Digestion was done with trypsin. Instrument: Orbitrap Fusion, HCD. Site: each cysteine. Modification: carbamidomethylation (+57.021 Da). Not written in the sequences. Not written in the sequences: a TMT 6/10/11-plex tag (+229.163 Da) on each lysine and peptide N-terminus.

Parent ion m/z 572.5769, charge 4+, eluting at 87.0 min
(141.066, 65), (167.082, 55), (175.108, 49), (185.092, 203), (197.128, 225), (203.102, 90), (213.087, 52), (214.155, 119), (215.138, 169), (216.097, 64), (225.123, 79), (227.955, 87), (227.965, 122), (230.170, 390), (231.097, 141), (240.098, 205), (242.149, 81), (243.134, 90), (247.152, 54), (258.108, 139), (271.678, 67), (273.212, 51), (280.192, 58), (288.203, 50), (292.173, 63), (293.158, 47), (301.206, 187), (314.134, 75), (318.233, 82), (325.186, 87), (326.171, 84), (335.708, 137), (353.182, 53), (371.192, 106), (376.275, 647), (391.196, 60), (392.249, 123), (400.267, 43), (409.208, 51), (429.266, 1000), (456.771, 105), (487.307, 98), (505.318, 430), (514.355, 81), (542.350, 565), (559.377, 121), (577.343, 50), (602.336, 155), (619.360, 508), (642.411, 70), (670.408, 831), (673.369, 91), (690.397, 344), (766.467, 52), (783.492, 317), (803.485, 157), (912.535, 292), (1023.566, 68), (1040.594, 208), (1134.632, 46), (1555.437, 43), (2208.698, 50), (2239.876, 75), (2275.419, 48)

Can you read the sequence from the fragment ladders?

For the precursor at m/z 572.5769 in charge state 4+, the neutral mass is 2286.278 Da.

y series, read from the C-terminus, beginning at water plus a proton (19.018):
y1 376.275: +357.257 = K(+229.16)
y2 505.318: +129.043 = E
y3 619.360: +114.042 = N
y4 690.397: +71.037 = A
y5 803.485: +113.088 = L/I
From the final y ion to the whole peptide (MH+): 1483.80 = a stretch of undetermined residues

b ladder from the N-terminus, baseline proton = 1.007:
b1 301.206: +300.199 = A with the terminal +229.16
b2 429.266: +128.060 = Q
b3 542.350: +113.084 = L/I
b4 670.408: +128.058 = Q
b5 783.492: +113.084 = L/I
b6 912.535: +129.043 = E
b7 1040.594: +128.059 = Q

Joining the ladders at b 1040.594 and y 803.485: 444.21 = a stretch of undetermined residues

Reading, N- to C-terminus: AQLQLEQ(444.21 Da)LANEK (unresolved stretches are given as masses). Leu and Ile weigh the same, so both are written L.

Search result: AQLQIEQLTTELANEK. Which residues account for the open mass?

LTTE accounts for the 444.21 gap (calc. 444.222).
Whole peptide: calculated 2286.284 Da, measured 2286.278.

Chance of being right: 99%
Fragment ions: 175.108 -> TT-CO internal | 185.092 -> TT-H2O internal | 197.128 -> LT-H2O internal | 203.102 -> TT internal | 213.087 -> TE-H2O internal | 214.155 -> QL-CO internal | 215.138 -> LT internal | 225.123 -> IE-H2O internal | 230.170 -> cleaved tag | 231.097 -> TE internal | 240.098 -> EQ-H2O internal | 242.149 -> QL internal | 243.134 -> IE internal | 258.108 -> EQ internal | 273.212 -> a1 | 301.206 -> b1 | 353.182 -> QIE-H2O internal | 371.192 -> QIE internal | 376.275 -> y1 | 429.266 -> b2 | 487.307 -> y2-H2O | 505.318 -> y2 | 514.355 -> a3 | 542.350 -> b3 | 602.336 -> y3-NH3 | 619.360 -> y3 | 642.411 -> a4 | 670.408 -> b4 | 673.369 -> y4-NH3 | 690.397 -> y4 | 766.467 -> b5-NH3 | 783.492 -> b5 | 803.485 -> y5 | 912.535 -> b6 | 1023.566 -> b7-NH3 | 1040.594 -> b7